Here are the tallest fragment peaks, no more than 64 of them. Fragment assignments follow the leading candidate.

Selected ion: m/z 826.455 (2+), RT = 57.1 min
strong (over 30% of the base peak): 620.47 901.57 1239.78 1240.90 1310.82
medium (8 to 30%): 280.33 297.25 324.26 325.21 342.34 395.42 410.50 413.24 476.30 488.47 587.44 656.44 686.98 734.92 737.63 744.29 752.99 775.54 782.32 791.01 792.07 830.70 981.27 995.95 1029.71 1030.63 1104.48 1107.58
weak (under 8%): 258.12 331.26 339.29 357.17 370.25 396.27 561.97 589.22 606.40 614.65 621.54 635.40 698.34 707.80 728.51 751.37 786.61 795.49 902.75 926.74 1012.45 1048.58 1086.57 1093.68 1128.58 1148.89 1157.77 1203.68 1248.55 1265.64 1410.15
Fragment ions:
| m/z | ion |
|---|---|
| 488.47 | y4 |
| 587.44 | y5 +V |
| 830.70 | y7 +NE |
| 901.57 | y8 +A |
| 1029.71 | y9 +Q |
| 1239.78 | y11 +PL |
| 620.47 | y11^2+ |
| 1310.82 | y12 +A |
| 342.34 | b3 +QNV |
| 413.24 | b4 +A |
| 751.37 | b7 +PLQ |
| 324.26 | b3-18 |
| 325.21 | b3-17 |
| 395.42 | b4-18 |
| 606.40 | b6-17 |
| 1048.58 | b10-17 |
| 902.75 | y8 isotope |
| 1030.63 | y9 isotope |
| 1240.90 | y11 isotope |
Assignment: QNVAPLQANEVSILR (0.90)
PTMs: none
Molecular formula: C71H122N22O23
Theoretical neutral mass: 1650.9053 Da
Explained intensity: 57%
Bonds covered: 7 of 14
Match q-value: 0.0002
Residues the ladder does not order: Q1-V3, P5-L6, N9-E10, S12-R15

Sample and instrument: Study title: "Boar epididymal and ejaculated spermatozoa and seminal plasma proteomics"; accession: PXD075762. Source organism: Sus scrofa domesticus. The sample: strain: Pietrain; material: epididymal spermatozoa; health: mature fertile; fraction: gel band 15; extract: SDS extraction, SDS-PAGE in-gel tryptic digest. Proteolytic enzyme: trypsin. Which instrument and fragmentation? LTQ Orbitrap Velos and CID. The fragment scans are low resolution (about ±0.5 m/z).